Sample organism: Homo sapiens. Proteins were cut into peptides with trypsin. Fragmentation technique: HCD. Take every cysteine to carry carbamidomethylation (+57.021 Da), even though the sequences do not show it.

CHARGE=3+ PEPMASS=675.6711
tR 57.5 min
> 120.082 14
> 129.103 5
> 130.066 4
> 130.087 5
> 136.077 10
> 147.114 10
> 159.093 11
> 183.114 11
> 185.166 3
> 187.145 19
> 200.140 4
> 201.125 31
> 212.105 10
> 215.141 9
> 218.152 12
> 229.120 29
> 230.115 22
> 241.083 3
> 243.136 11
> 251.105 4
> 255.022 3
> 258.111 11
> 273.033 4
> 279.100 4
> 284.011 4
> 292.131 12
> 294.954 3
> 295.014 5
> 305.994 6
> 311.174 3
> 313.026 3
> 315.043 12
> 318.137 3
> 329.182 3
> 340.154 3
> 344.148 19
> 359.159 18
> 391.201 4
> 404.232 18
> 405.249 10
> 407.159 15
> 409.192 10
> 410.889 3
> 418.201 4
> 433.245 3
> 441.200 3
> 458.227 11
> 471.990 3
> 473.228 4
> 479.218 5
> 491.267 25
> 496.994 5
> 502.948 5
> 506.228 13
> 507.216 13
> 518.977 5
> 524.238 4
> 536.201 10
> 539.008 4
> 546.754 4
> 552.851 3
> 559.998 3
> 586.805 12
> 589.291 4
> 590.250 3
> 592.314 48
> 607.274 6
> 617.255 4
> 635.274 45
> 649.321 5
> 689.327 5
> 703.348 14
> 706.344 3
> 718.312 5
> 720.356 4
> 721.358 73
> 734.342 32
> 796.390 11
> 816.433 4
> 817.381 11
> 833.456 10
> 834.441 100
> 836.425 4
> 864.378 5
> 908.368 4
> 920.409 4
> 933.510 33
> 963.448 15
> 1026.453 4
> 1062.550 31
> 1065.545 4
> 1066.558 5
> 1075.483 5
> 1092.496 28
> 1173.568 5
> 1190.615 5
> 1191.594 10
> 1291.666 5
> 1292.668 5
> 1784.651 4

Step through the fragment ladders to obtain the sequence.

The precursor's neutral mass is 2023.991 Da, given m/z 675.6711 and charge 3+.

Take water plus a proton (19.018) as the start and read the y series from the C-terminus:
y1 147.114: +128.096 = K
y2 218.152: +71.038 = A
y3 404.232: +186.080 = W
y4 491.267: +87.035 = S
y5 592.314: +101.047 = T
y6 721.358: +129.044 = tentatively E
y7 834.441: +113.083 = L/I
y8 933.510: +99.069 = V
y9 1062.550: +129.040 = E
y10 1190.615: +128.065 = Q
y11 1291.666: +101.051 = T
The last y ion falls 733.33 short of MH+, which corresponds to an unresolved gap

Reading from the N-terminal end, the b series starts at a proton (1.007):
b2 229.120: +228.113 = a gap that fits D + L/I, or E + V, or M + P (order open)
b3 344.148: +115.028 = D
b4 507.216: +163.068 = Y
b5 635.274: +128.058 = Q
b6 734.342: +99.068 = V
b8 963.448: +229.106 = a gap that fits Q + T (order open)
b9 1092.496: +129.048 = E

Partial sequence: {228.113}DYQVTQEVL{129.044}TSWAK. Any L could be I.

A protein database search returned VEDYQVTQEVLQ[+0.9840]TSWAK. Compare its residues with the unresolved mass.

228.113 = VE (calculated 228.111)
129.044 = Q[+0.9840] (calculated 129.043)
Total: 2023.974 Da calculated, 2023.991 Da from the precursor.

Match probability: 0.99
Annotation:
* 147.114 = y1 +K
* 218.152 = y2 +A
* 404.232 = y3 +W
* 491.267 = y4 +S
* 592.314 = y5 +T
* 721.358 = y6 +Q[+0.9840]
* 834.441 = y7 +L
* 933.510 = y8 +V
* 1062.550 = y9 +E
* 1190.615 = y10 +Q
* 1291.666 = y11 +T
* 229.120 = b2 +VE
* 344.148 = b3 +D
* 507.216 = b4 +Y
* 635.274 = b5 +Q
* 734.342 = b6 +V
* 963.448 = b8 +TQ
* 1092.496 = b9 +E
* 129.103 = y1-H2O
* 130.087 = y1-NH3
* 200.140 = y2-H2O
* 703.348 = y6-H2O
* 816.433 = y7-H2O
* 586.805 = y10-H2O^2+
* 817.381 = b7-H2O
* 201.125 = a2
* 479.218 = a4
* 607.274 = a5
* 706.344 = a6
* 212.105 = int TQ-H2O
* 215.141 = int LQ[+0.9840]-CO
* 230.115 = int TQ
* 243.136 = int LQ[+0.9840]
* 251.105 = int DY-CO
* 258.111 = int QE
* 279.100 = int DY
* 292.131 = int YQ
* 311.174 = int QVT-H2O
* 329.182 = int QVT
* 359.159 = int TQE
* 391.201 = int YQV
* 407.159 = int DYQ
* 458.227 = int VTQE
* 506.228 = int DYQV
* 536.201 = int EDYQ
* 136.077 = immonium Y
* 159.093 = immonium W
* 1292.668 = y11 isotope